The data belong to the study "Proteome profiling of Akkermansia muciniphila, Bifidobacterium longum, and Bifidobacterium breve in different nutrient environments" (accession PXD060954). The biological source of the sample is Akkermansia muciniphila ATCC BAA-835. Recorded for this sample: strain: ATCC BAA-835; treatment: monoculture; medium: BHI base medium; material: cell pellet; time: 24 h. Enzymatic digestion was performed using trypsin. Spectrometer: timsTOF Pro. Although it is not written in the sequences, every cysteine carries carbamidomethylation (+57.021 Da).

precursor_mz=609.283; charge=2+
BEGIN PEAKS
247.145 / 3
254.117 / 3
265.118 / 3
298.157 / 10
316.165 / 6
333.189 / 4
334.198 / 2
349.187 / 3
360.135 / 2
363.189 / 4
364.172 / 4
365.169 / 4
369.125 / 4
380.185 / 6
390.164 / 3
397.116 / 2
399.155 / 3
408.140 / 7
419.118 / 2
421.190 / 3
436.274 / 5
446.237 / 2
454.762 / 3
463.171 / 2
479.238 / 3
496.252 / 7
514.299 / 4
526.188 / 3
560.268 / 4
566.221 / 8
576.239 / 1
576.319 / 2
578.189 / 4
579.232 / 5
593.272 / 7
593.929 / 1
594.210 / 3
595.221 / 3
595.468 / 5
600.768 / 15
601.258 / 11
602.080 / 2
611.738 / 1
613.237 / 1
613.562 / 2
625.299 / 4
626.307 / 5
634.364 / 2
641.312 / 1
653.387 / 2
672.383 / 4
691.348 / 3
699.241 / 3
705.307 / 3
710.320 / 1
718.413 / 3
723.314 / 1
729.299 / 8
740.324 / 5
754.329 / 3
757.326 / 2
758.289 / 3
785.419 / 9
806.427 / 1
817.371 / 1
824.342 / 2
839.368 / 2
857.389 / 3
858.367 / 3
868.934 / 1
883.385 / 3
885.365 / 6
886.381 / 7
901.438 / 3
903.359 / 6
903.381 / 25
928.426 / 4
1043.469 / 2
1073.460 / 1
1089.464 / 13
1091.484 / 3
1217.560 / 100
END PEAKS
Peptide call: KWYDEYWK (confidence 99%)
Chemical formula: C61H76N12O15
Calculated mass: 1216.5553 Da
Cleavages seen: 6 of 7
Protein match: Tetratricopeptide TPR_2 repeat protein (Amuc_0544, B2UP12)
Position in protein: 652-659
Precursor neutral mass: 1216.551 Da
Peak assignments: 298.157 = b2-NH3; 316.165 = y2-NH3; 333.189 = y2; 408.140 = internal YDE; 479.238 = y3-NH3; 496.252 = y3; 576.239 = b4-NH3; 593.272 = b4; 600.768 = precursor-NH3^2; 625.299 = y4; 740.324 = y5; 885.365 = b6; 903.381 = y6; 1089.464 = y7; 1217.560 = precursor